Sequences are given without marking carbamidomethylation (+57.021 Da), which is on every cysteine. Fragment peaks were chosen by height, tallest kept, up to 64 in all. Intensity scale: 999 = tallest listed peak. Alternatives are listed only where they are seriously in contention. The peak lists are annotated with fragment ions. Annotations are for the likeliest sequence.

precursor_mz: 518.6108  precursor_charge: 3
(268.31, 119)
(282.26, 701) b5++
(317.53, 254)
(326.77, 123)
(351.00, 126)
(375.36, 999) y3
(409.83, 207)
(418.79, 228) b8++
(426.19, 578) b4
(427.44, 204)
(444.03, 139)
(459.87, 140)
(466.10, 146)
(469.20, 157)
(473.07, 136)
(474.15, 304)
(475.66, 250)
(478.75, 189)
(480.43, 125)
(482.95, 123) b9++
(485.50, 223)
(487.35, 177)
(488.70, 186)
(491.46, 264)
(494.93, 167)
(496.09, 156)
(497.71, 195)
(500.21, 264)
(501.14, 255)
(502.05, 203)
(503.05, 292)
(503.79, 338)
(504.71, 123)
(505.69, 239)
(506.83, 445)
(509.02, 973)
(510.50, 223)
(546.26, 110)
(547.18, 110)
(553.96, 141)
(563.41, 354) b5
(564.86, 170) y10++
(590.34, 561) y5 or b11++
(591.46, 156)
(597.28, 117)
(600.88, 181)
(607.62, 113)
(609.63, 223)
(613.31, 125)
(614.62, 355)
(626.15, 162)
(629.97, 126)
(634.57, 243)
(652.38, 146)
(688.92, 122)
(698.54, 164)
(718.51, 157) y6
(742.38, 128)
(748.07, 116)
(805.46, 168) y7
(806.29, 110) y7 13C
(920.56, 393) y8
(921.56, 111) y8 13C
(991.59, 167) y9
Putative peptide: RGVLHADSQSQSLR (99%)
PTMs: none
Elemental formula: C63H108N24O22
Bond coverage: 7 of 13
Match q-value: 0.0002

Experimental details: Species: Canis lupus familiaris. Sample conditions: strain: MDCK; material: extracellular vesicles from conditioned medium; medium: MEM with 5% exosome-depleted FBS; extract: ultracentrifugation pellet, tryptic digest. Digestion enzyme: trypsin. Run on LTQ Orbitrap Elite. Fragment tolerance: 0.5 m/z.